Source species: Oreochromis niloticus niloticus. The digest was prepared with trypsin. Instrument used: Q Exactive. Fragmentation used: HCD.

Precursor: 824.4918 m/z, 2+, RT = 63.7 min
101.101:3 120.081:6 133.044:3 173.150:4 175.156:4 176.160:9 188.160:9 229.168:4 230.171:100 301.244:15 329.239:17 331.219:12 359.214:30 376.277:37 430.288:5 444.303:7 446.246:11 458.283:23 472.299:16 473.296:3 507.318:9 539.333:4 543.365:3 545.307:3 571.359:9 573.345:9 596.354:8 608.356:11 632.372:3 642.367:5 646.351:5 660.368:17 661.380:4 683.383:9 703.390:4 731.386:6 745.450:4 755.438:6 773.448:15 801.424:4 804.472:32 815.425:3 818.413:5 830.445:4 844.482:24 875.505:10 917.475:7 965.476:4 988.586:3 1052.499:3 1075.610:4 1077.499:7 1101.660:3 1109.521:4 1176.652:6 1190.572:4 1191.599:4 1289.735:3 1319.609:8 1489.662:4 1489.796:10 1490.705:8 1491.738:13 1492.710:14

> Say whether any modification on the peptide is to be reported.
Yes, specifically a TMT 6/10/11-plex tag on the N-terminus and a TMT 6/10/11-plex tag on K11.

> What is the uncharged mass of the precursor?
Evaluating 2 × (m/z − 1.00728) gives 1646.969 Da.

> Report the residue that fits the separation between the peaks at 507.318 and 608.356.
The residue mass of threonine (T) is 101.048, which matches the gap of 101.038.

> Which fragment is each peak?
376.277 y1 +K(tmt); 507.318 y2 +M; 608.356 y3 +T; 804.472 y5 +PV; 875.505 y6 +A; 988.586 y7 +L; 1075.610 y8 +S; 1176.652 y9 +T; 1289.735 y10 +I; 359.214 b1 +(tmt)-E; 472.299 b2 +I; 573.345 b3 +T; 660.368 b4 +S; 773.448 b5 +L; 844.482 b6 +A; 642.367 b4-H2O; 755.438 b5-H2O; 331.219 a1; 444.303 a2; 632.372 a4

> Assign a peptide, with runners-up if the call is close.
(tmt)-EITSLAPVTMK(tmt) (99%)
Apparently also in the isolation window: (tmt)-VELC(cam)SFSGYK(tmt) (2+), giving 539.333 y2; 571.359 b3; 596.354 y3; 683.383 y4; 731.386 b4; 818.413 b5; 830.445 y5